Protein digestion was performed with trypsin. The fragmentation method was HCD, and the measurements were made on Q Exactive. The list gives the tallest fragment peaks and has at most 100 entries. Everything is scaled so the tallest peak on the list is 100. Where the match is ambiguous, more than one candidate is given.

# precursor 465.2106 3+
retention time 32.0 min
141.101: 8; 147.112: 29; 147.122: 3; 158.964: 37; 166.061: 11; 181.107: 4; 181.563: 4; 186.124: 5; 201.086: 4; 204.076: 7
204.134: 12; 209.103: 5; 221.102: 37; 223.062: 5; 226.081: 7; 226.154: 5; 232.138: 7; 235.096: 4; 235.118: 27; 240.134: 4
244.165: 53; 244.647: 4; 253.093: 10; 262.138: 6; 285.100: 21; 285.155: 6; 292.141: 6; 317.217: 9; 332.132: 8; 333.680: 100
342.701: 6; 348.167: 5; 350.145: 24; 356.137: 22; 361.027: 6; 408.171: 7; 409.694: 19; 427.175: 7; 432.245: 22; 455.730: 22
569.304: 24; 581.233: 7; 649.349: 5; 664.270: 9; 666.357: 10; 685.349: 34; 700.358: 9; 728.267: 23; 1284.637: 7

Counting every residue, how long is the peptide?
Residues: 13.

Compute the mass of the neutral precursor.
In daltons, 1392.610, from (m/z − 1.00728) × 3.

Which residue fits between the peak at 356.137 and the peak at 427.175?
The gap comes to 71.038. The residue that fits is alanine (A), residue mass 71.037.

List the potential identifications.
M(+15.99)HAAEGDPHDIGK
Est. probability: 98%

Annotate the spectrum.
y6²⁺: 333.680
b2-CH4SO: 221.102
y1: 147.112
y5: 569.304
internal DPH: 350.145
b7: 728.267
b3: 356.137
y4: 432.245
b2: 285.100
y2: 204.134
y6: 666.357
b7-CH4SO: 664.270
y3: 317.217
b4: 427.175
b3-CH4SO: 292.141
y5²⁺: 285.155
y2-H2O: 186.124

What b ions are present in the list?
b2, b3, b4 and b7.

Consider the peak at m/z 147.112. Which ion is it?
The peak at m/z 147.112 comes from y1, that is, the last residue (K), charge 1+.

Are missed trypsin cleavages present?
Count: 0.